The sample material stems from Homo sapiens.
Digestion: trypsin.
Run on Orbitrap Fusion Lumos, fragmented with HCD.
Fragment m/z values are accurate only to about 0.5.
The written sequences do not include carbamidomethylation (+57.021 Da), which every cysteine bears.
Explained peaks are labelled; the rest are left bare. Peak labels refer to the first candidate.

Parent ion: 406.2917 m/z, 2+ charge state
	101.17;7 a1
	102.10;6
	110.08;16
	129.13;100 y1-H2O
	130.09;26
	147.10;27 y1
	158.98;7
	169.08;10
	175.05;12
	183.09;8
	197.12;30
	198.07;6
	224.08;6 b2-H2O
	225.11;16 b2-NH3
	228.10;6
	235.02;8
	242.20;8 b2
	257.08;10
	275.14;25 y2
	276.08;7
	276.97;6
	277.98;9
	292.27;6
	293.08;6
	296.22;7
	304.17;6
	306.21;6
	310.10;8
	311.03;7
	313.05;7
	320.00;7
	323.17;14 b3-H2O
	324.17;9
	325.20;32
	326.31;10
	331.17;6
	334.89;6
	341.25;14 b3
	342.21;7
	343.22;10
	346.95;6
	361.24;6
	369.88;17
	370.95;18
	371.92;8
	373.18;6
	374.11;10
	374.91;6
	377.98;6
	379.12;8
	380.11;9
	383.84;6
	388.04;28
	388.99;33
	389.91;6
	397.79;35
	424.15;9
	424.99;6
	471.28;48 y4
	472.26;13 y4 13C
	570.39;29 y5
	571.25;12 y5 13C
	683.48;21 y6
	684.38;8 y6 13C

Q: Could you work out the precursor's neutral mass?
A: Take the m/z, subtract 1.00728, multiply what remains by 2, and you get 810.569 Da.

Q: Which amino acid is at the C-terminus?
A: Lysine, i.e. K.

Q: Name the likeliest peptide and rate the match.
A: KLVPVKK
How sure: very high, 99%
Competing matches: none found